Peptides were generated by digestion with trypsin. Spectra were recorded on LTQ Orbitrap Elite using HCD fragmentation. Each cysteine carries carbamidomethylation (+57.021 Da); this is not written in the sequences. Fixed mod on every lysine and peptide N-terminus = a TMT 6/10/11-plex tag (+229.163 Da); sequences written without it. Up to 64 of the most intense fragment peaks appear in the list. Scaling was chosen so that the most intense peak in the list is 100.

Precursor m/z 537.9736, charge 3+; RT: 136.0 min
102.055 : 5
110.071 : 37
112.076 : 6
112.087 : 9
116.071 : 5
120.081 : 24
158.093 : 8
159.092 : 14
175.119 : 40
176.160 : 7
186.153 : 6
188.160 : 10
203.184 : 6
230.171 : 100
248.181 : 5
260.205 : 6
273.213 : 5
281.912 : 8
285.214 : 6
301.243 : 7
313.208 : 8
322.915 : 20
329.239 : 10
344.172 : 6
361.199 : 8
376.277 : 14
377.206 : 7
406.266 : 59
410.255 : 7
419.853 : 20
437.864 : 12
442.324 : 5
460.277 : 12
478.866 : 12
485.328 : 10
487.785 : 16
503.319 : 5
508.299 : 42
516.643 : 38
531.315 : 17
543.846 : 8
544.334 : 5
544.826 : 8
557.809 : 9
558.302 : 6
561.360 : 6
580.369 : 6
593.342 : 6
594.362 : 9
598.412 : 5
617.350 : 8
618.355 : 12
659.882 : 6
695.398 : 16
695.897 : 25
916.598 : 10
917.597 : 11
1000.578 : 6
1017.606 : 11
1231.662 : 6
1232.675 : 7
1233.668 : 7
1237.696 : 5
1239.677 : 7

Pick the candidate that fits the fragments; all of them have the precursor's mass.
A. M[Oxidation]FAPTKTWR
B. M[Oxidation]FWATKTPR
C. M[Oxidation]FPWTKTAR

Choice A (M[Oxidation]FAPTKTWR). Matches among the b and y ions: 7 for A, 5 for B and 4 for C.

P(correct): 99%
Labelled peaks:
112.087	imm. R-NH3
120.081	imm. F
158.093	y1-NH3
159.092	imm. W
175.119	y1
230.171	intact tag
344.172	y2-NH3
361.199	y2
377.206	b1
410.255	y4^2+
460.277	b2-CH4SO
516.643	parent-CH4SO^3+
531.315	b3-CH4SO
544.826	y7^2+
618.355	y8^2+
1000.578	y6-NH3
1017.606	y6